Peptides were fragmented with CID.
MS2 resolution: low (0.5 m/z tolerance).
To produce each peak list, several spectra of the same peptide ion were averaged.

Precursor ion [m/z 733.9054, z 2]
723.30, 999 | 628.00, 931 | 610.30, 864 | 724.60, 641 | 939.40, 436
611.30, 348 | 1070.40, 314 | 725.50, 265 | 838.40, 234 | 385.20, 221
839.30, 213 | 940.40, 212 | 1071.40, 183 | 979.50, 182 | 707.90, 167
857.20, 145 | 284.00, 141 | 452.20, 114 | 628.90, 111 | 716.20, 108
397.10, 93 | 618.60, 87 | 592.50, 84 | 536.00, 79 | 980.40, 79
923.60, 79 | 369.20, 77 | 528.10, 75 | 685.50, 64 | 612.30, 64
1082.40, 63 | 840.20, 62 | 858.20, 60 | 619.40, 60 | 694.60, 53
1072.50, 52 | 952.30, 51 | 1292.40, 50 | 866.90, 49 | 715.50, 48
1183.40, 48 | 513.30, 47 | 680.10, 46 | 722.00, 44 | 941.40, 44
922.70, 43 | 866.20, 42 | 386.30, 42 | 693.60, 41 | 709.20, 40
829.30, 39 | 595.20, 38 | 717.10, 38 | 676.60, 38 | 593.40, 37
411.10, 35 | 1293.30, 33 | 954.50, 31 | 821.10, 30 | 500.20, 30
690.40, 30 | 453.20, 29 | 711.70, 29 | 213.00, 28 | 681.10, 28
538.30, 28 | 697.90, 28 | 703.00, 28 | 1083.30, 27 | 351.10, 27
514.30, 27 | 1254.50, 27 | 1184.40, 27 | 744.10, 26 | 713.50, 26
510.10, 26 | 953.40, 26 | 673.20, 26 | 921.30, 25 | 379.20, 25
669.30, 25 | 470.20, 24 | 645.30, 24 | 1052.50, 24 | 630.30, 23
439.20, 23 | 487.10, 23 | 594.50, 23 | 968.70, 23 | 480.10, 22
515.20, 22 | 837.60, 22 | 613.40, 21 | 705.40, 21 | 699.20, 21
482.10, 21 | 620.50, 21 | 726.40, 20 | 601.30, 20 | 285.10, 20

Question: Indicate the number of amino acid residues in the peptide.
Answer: Length: 13 residues.

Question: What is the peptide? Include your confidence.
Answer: PDALMTDLPKPLR, 99%

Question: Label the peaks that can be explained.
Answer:
213.00,b2
284.00,b3
385.20,y3
386.30,y3 isotope
397.10,b4
500.20,a5
510.10,b5-H2O
513.30,y4
528.10,b5
592.50,y10^2+
610.30,y5
611.30,y5 isotope
628.00,y11^2+
716.20,a7
723.30,y6
724.60,parent-H2O^2+
744.10,b7
829.30,a8
838.40,y7
857.20,b8
858.20,b8 isotope
939.40,y8
940.40,y8 isotope
1052.50,y9-H2O
1070.40,y9
1071.40,y9 isotope
1082.40,b10
1083.30,b10 isotope
1254.50,y11

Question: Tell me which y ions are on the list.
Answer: y3, y4, y5, y6, y7, y8, y9, y10 and y11.